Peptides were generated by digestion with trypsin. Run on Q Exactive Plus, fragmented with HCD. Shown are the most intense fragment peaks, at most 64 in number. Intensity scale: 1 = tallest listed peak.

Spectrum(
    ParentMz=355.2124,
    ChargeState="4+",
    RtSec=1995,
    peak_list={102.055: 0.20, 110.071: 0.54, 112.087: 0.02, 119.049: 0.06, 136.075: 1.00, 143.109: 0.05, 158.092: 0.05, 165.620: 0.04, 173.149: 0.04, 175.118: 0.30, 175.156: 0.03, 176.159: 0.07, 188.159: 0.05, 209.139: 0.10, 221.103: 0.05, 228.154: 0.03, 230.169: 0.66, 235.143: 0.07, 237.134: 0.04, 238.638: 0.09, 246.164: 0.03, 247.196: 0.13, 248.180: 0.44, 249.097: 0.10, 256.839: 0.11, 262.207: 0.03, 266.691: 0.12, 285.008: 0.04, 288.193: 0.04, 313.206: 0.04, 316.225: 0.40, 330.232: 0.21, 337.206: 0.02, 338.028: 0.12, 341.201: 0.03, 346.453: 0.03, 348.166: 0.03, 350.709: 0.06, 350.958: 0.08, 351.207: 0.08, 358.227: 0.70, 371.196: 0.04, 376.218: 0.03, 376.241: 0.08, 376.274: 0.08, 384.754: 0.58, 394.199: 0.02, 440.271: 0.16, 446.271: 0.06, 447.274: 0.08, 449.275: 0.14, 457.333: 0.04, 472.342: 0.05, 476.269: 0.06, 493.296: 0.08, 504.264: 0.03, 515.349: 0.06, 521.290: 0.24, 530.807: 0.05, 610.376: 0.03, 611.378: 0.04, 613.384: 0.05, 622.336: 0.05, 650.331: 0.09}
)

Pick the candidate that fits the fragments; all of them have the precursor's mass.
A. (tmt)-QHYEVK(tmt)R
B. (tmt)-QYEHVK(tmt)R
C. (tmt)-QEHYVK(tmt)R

B

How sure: almost certain, 99%
Explained peaks:
102.06 → imm E
110.07 → imm H
112.09 → imm R-NH3
136.08 → imm Y
158.09 → y1-NH3
175.12 → y1
209.14 → internal-HV-CO
230.17 → cleaved tag
237.13 → internal-HV
256.84 → y4³⁺
266.69 → y2²⁺
316.23 → y3²⁺
330.23 → a1
350.71 → precursor-H2O⁴⁺
350.96 → precursor-NH3⁴⁺
351.21 → precursor-NH3⁴⁺ M+1
358.23 → b1
376.24 → y4-NH3²⁺
384.75 → y4²⁺
394.20 → b4²⁺
440.27 → y5-H2O²⁺
449.28 → y5²⁺
457.33 → internal-VK(tmt)
493.30 → a2
504.26 → b2-NH3
515.35 → y2-NH3
521.29 → b2
530.81 → y6²⁺
622.34 → a3
650.33 → b3